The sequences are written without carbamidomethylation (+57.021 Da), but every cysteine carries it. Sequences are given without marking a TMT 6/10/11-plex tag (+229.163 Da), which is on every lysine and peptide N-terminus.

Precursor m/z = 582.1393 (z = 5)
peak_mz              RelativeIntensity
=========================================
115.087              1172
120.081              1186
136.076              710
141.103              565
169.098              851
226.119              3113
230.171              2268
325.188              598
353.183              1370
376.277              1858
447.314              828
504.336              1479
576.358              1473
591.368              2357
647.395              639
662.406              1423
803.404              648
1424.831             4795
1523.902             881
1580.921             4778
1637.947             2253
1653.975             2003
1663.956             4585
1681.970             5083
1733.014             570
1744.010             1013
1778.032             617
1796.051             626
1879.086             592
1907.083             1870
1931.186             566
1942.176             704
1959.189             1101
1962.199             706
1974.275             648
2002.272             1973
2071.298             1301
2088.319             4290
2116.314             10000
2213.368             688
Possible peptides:
1) DKRPLSGPDVGTPQPAGLASGAK: 90%
Elemental formula: C119[13C]12H219N32[15N]3O38; Mass error: +0.2 ppm; Bonds covered: 10 of 22; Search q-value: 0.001; Protein: Serine/threonine-protein kinase PAK 4 (PAK4, O96013); Organism: Homo sapiens; Measured neutral mass: 2905.660 Da
Ions assigned: y1 = 376.277, y2 = 447.314, y3 = 504.336, y4 = 591.368, y5 = 662.406, b9 = 1424.831, b10 = 1523.902, b11 = 1580.921, b12 = 1681.970, b14 = 1907.083, b12-H2O = 1663.956, a12 = 1653.975, a14 = 1879.086, internal PA-CO = 141.103, internal PA = 169.098, internal PQ = 226.119, intact tag = 230.171

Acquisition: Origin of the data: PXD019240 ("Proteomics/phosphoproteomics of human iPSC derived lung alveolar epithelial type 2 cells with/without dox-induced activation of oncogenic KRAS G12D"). The sample was obtained from Homo sapiens. Experimental condition: strain: iPSC line with NKX2-1 GFP and SFTPC tdTomato reporters; material: iPSC-derived alveolar epithelial type 2 cells; genotype: doxycycline-inducible KRAS G12D in AAVS1; extract: whole proteome; tmt mix: doxycycline vs vehicle. The protein sample was treated with trypsin for digestion. Mass spectrometer used: Q Exactive HF-X. Multiply charged fragments may be listed at their singly charged m/z, since the data were charge-deconvoluted.